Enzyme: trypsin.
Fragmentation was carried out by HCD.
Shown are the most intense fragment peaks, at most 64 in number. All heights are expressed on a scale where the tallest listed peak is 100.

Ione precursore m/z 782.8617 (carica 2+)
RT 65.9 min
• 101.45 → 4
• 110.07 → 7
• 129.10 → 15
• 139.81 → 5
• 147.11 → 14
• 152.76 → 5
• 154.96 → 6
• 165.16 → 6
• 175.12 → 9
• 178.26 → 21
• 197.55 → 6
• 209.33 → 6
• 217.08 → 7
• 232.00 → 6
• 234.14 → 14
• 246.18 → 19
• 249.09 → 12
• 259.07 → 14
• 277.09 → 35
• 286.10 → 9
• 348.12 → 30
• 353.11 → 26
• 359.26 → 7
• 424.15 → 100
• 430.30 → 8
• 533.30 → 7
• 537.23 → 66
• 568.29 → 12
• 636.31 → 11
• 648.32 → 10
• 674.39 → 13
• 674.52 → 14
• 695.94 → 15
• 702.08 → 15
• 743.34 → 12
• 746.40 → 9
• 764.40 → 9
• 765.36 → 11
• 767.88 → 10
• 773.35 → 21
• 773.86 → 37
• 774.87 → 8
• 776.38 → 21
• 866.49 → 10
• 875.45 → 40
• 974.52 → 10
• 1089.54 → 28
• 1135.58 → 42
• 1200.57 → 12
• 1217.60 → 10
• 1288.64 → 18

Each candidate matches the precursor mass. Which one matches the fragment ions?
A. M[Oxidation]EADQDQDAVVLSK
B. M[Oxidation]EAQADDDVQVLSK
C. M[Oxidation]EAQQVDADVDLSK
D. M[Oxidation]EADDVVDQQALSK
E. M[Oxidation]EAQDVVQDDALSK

It's E: M[Oxidation]EAQDVVQDDALSK.

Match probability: 99%
Ion assignments: {"147.11": "y1", "234.14": "y2", "533.30": "y5", "648.32": "y6", "776.38": "y7", "875.45": "y8", "974.52": "y9", "1089.54": "y10", "1217.60": "y11", "1288.64": "y12", "277.09": "b2", "348.12": "b3", "129.10": "y1-H2O", "1200.57": "y11-NH3", "636.31": "y12-NH3^2+", "259.07": "b2-H2O", "249.09": "a2", "773.86": "prec-H2O^2+"}